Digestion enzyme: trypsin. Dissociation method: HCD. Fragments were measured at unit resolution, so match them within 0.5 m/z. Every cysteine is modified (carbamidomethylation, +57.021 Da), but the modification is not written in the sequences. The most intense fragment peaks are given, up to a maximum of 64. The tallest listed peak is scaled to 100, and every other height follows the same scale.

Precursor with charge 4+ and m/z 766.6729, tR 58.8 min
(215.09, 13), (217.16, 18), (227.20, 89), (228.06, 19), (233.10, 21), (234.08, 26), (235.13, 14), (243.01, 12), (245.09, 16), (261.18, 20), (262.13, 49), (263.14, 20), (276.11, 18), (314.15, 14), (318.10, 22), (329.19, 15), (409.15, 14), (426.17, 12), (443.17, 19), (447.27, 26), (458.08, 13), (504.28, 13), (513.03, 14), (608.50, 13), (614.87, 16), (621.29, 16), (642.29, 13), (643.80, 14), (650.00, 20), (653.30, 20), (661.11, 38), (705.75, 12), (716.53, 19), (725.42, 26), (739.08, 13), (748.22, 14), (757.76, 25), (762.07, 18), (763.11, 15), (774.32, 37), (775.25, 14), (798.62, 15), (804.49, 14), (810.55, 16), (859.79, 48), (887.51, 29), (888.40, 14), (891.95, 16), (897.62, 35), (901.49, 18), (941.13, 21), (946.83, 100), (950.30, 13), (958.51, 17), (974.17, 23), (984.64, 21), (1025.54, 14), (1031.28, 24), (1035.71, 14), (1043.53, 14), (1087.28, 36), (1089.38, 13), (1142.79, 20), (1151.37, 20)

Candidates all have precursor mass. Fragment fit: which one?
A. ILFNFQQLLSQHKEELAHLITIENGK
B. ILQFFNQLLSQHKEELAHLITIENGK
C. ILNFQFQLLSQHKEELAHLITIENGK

Option: A; peptide: ILFNFQQLLSQHKEELAHLITIENGK. Looking at matched b and y ions, we get 20 for A, 17 for B and 18 for C.

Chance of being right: 99%
Fragment assignments: 946.83 is y24^3, 227.20 is b2, 859.79 is y22^3, 661.11 is y6, 774.32 is y7, 1087.28 is y19^2, 897.62 is y23^3, 887.51 is y8, 447.27 is y4, 974.17 is y17^2, 318.10 is y3, 1151.37 is y20^2, 775.25 is y7 iso1, 888.40 is y8 iso1, 1089.38 is b18^2